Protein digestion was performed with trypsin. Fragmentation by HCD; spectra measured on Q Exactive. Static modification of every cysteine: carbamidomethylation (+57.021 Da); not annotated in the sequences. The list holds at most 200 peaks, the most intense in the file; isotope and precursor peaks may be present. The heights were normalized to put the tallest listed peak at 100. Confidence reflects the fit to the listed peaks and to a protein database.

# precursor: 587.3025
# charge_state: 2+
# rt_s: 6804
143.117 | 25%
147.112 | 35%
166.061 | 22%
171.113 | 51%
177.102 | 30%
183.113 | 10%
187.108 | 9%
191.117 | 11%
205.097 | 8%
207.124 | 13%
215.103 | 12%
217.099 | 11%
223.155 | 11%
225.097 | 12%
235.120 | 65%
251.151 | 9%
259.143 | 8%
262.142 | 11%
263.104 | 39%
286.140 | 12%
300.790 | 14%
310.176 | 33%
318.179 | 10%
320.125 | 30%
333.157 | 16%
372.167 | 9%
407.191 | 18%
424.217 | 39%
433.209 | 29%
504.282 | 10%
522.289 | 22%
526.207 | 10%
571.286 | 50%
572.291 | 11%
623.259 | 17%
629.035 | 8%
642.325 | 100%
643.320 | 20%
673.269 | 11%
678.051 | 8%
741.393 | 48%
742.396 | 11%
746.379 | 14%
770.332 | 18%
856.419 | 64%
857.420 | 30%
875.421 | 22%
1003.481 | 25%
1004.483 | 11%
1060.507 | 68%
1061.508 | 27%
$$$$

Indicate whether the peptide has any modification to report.
Negative.

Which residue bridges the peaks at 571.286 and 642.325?
Delta = 71.039; match: alanine (A) (residue mass 71.037).

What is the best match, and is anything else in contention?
{"LGFDVAFNYK": "99%"}

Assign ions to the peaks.
143.117: a2; 147.112: y1; 171.113: b2; 177.102: int GF-CO; 187.108: int DV-CO; 205.097: int GF; 215.103: int DV; 263.104: int FD; 286.140: int DVA; 310.176: y2; 318.179: b3; 320.125: int GFD; 333.157: int AFN; 407.191: y3-NH3; 424.217: y3; 433.209: b4; 571.286: y4; 572.291: y4 13C; 642.325: y5; 741.393: y6; 742.396: y6 13C; 856.419: y7; 857.420: y7 13C; 1003.481: y8; 1004.483: y8 13C; 1060.507: y9; 1061.508: y9 13C

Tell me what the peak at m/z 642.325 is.
The ion at m/z 642.325 is y5, corresponding to the last 5 residues (AFNYK), charge 1+.

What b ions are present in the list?
b2, b3 and b4.

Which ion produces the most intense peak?
m/z 642.325 = y5; the last 5 residues (AFNYK), charge 1+.